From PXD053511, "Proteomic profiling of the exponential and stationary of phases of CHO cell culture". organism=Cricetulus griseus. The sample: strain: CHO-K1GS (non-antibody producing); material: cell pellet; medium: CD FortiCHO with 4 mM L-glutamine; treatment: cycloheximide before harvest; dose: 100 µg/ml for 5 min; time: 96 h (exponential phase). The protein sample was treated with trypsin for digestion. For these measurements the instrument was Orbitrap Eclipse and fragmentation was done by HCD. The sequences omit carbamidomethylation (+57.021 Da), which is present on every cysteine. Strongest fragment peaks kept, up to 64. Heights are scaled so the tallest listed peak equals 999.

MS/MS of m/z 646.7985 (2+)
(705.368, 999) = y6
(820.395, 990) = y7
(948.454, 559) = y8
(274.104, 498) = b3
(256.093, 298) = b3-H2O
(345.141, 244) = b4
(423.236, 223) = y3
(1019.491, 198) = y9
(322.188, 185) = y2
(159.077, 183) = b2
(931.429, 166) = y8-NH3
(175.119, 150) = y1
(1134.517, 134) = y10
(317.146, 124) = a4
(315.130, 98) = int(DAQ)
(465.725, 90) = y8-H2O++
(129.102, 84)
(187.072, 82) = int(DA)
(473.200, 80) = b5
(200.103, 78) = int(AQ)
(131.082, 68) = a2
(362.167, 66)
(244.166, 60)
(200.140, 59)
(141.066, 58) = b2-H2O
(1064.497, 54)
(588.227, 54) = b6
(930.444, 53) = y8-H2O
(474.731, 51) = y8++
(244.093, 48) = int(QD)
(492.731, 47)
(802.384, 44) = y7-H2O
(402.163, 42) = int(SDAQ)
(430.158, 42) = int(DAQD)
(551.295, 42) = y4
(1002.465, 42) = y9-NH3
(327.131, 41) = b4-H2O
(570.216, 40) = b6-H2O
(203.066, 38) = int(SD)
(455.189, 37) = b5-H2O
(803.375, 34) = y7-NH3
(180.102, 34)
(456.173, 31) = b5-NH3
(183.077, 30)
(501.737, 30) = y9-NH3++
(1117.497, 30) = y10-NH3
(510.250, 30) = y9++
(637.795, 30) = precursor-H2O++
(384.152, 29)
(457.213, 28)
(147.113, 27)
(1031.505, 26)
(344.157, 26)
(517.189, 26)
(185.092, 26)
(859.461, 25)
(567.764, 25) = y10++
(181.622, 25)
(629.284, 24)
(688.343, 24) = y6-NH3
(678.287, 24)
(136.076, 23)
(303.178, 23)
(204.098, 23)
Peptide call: ASDAQDGPQTFR - secure
Formula: C53H81N17O21 | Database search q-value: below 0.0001 | Protein match: Vacuolar ATPase assembly protein VMA22 (Ccdc115, G3HXE0) | Protein positions: 71-82 | Residues the ladder does not order: A1-S2, G7-P8